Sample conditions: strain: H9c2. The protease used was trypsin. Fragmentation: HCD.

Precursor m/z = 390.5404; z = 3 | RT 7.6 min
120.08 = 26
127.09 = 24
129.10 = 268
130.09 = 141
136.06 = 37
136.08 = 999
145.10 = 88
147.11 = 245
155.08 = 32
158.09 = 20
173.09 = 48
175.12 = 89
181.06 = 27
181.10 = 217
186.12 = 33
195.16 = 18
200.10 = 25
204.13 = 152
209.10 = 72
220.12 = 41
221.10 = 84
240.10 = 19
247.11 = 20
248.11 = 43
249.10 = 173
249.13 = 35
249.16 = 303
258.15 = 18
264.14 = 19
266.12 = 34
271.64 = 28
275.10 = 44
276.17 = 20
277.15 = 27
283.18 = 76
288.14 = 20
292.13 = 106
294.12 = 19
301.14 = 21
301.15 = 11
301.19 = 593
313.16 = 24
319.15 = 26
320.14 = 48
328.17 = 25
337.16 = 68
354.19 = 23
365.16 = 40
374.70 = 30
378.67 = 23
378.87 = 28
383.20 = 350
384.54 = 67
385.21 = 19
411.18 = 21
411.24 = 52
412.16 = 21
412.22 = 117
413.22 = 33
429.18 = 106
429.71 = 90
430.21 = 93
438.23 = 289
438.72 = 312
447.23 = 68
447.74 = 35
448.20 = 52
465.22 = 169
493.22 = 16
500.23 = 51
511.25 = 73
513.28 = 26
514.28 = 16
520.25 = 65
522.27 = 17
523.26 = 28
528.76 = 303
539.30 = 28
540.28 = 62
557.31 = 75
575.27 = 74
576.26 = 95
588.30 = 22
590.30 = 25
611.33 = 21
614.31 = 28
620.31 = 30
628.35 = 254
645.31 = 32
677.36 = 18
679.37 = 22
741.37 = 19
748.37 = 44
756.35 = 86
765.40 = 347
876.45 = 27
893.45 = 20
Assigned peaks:
y1 +K: 147.11
y2 +G: 204.13
y3 +P: 301.19
y5 +QQ: 557.31
y6 +A: 628.35
y7 +H: 765.40
y7²⁺: 383.20
y8 +Q: 893.45
y9²⁺ +Y: 528.76
b2 +LY: 277.15
b4²⁺ +QH: 271.64
b6 +AQ: 741.37
y1-H2O: 129.10
y1-NH3: 130.09
y2-H2O: 186.12
y3-H2O: 283.18
y4-H2O: 411.24
y4-NH3: 412.22
y5-NH3: 540.28
y7-NH3: 748.37
y8-NH3²⁺: 438.72
y9-NH3²⁺: 520.25
a2: 249.16
precursor-H2O³⁺: 384.54
int PG-CO: 127.09
int PG: 155.08
int AQ: 200.10
int HA: 209.10
int YQ-CO: 264.14
int QH: 266.12
int YQ: 292.13
int QHA: 337.16
int QHAQ: 465.22
int YQHA: 500.23
Imm-Y: 136.08
Proposed peptide: LYQHAQQPGK
Probability: 99%
Modifications: none
Molecular formula: C52H80N16O15
Mass error: +0.4 ppm
Intensity explained: 66%
Bonds covered: 9 of 9
Observed mass: 1168.599 Da
Order taken from the database: none